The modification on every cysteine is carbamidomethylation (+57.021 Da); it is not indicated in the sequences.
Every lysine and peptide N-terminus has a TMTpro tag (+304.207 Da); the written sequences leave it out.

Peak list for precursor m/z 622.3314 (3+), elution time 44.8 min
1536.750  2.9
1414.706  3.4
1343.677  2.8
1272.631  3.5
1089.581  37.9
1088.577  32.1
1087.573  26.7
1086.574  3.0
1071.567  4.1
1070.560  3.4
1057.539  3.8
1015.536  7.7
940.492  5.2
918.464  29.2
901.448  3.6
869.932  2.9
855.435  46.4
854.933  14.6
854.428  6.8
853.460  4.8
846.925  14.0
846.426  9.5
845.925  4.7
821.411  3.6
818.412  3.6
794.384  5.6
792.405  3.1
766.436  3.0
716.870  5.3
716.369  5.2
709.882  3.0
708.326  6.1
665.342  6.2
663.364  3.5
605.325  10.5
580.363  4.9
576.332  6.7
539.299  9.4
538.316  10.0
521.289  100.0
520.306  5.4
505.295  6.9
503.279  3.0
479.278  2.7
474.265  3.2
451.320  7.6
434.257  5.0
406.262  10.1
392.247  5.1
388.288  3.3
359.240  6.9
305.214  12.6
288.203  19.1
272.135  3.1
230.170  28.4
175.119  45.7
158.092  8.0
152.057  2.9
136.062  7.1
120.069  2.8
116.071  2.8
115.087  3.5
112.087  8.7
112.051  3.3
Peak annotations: y1 = 175.119; y7 = 708.326; y8 = 821.411; y9 = 918.464; y14++ = 716.369; b1 = 434.257; b2 = 505.295; b3 = 576.332; b4 = 663.364; b6++ = 474.265; b11++ = 709.882; y1-NH3 = 158.092; y2-NH3 = 272.135; y10-NH3 = 1057.539; y12-NH3 = 1272.631; y13-NH3 = 1343.677; y14-NH3 = 1414.706; a1 = 406.262; R-NH3 immonium = 112.087; intact tag = 305.214; y14++ isotope = 716.870
Candidate peptides: {"EAASQRPLSSSASNR": "secure, 99%"}
PTMs: only the fixed ones
Elemental formula: C69[13C]7H130N24[15N]2O28
Mass error: +0.0 ppm
Intensity explained: 27%
Cleavages seen: 9 of 14
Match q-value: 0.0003
Protein match: E3 ubiquitin-protein ligase HECTD1 (HECTD1, Q9ULT8)
Measured neutral mass: 1863.972 Da
Order taken from the database: Q5-R6, A12-N14

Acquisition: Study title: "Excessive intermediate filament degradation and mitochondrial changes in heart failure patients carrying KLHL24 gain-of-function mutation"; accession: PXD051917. Taxonomy: Homo sapiens. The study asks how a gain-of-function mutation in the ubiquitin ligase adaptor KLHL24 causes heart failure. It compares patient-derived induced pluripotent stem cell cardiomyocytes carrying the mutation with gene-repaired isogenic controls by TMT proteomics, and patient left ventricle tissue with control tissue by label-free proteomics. Digestion of the proteins employed trypsin. Spectra were acquired by HCD fragmentation; the instrument was Orbitrap Exploris 480.